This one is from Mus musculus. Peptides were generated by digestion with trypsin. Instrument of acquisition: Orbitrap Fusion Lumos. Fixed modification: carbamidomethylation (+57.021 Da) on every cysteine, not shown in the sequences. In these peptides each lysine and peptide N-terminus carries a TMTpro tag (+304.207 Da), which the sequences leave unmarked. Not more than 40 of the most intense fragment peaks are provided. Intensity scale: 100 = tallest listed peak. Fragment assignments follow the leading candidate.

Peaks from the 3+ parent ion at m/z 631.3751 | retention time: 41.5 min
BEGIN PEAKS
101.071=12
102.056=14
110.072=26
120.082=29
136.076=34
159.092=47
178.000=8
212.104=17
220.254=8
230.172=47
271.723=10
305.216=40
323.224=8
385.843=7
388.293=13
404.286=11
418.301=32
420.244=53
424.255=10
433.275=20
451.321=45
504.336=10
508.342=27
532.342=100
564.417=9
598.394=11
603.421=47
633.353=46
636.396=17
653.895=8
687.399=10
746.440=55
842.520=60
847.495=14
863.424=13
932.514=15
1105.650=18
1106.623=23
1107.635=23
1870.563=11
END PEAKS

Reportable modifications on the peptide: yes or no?
No.

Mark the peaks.
y1 451.321, y2 508.342, y3 636.396, y5 847.495, y5++ 424.255, b1 433.275, b3 633.353, b4 746.440, b5 932.514, imm. Q 101.071, imm. E 102.056, imm. W 159.092, intact tag 305.216

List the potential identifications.
1. QAELWIPNQGK (fairly confident)

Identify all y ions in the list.
y1, y2, y3 and y5.

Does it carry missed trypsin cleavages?
Missed sites: 0.

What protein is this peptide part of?
Transmembrane protein 94 (Tmem94, A0A668KL57), residues 5 to 15.